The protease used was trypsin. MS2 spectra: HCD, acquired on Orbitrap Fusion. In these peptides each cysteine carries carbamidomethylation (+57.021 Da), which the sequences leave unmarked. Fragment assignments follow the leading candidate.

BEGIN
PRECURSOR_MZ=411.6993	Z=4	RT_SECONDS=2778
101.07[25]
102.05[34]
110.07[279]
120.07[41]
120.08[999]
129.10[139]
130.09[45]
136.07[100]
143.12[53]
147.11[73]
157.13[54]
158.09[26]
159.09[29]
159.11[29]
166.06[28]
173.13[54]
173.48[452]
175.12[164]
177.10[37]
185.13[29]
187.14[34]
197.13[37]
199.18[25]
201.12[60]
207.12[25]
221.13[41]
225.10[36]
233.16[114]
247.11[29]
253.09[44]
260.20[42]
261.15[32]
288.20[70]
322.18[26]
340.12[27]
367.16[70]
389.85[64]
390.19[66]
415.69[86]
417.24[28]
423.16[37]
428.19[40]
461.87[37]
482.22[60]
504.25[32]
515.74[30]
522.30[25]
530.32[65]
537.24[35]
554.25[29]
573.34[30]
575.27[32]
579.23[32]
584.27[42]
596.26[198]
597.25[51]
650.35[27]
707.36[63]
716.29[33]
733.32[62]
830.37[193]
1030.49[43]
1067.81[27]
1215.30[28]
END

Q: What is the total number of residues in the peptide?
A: 13 amino acid residues.

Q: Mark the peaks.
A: y1 +R at 175.12, y2 +F at 322.18, y3 +C at 482.22, y4 +N at 596.26, y5 +H at 733.32, y5(2+) at 367.16, y6 +P at 830.37, y6(2+) at 415.69, y8 +SL at 1030.49, y8(2+) at 515.74, y9(2+) +H at 584.27, y9(3+) at 389.85, y10(3+) +D at 428.19, y11(3+) +T at 461.87, b2 +FL at 261.15, y1-NH3 at 158.09, y4-NH3 at 579.23, y5-NH3 at 716.29, y9-H2O(2+) at 575.27, a2 at 233.16, int. SL-CO at 173.13, int. SL at 201.12, int. HS at 225.10, int. DH at 253.09, int. DHS at 340.12, imm(H) at 110.07, imm(F) at 120.08, y9(3+) iso1 at 390.19

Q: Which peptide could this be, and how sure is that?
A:
1. FLTDHSLPHNCFR, probability 99%

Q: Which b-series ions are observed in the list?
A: b2.

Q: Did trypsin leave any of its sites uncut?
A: None present.

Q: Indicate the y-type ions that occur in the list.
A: y1, y2, y3, y4, y5, y6, y8, y9, y10 and y11.